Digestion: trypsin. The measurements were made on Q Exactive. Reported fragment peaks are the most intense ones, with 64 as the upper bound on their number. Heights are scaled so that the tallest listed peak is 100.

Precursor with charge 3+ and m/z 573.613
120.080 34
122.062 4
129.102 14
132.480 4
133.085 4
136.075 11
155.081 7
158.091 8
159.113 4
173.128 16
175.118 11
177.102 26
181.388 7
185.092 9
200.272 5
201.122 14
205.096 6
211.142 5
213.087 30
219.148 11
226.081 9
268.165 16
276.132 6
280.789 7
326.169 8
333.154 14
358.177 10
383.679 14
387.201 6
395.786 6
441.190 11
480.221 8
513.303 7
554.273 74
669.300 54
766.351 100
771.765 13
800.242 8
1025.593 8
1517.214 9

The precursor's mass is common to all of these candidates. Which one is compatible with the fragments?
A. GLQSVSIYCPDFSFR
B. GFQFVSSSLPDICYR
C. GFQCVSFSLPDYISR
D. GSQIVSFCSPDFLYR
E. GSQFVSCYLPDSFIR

Option B, GFQFVSSSLPDICYR. Series b and y, matched ions: 1 for A, 9 for B, 3 for C, 1 for D and 1 for E.

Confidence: secure, 99%
Ions assigned: 766.351 -> y6; 554.273 -> y4; 669.300 -> y5; 120.080 -> F immonium; 213.087 -> PD internal; 177.102 -> a2; 173.128 -> SL-CO internal; 333.154 -> b3; 201.122 -> SL internal; 383.679 -> y6(2+); 441.190 -> y3; 175.118 -> y1; 136.075 -> Y immonium; 185.092 -> PD-CO internal; 480.221 -> b4; 326.169 -> LPD internal; 158.091 -> y1-NH3; 276.132 -> FQ internal; 205.096 -> b2; 211.142 -> LP internal